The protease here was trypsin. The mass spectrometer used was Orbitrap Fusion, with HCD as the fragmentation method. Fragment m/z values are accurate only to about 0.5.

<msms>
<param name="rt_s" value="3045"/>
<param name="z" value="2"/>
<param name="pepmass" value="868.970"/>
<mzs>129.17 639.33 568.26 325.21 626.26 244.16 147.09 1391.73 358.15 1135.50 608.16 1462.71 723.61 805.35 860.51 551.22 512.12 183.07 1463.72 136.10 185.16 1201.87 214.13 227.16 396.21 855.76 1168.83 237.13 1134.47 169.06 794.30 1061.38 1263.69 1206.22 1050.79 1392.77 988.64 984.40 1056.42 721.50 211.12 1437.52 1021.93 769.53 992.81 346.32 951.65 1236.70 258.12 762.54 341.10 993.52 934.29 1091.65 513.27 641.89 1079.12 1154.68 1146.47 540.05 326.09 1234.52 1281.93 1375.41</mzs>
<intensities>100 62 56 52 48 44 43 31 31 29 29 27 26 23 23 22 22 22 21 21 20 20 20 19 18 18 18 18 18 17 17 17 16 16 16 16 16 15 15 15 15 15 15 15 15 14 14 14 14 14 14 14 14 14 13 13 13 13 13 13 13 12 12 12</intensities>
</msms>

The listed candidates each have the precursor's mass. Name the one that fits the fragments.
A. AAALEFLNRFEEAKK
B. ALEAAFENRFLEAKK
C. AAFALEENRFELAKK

Which one? A, AAALEFLNRFEEAKK.

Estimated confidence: 0.99
Marked peaks:
147.09,y1 +K
346.32,y3 +AK
1134.47,y9
568.26,y9(2+)
1281.93,y10 +F
762.54,y12(2+) +LE
214.13,b3 +AAA
1391.73,b12
1462.71,b13 +A
129.17,y1-H2O
258.12,y2-NH3
1263.69,y10-H2O
1392.77,b12 isotope
1463.72,b13 isotope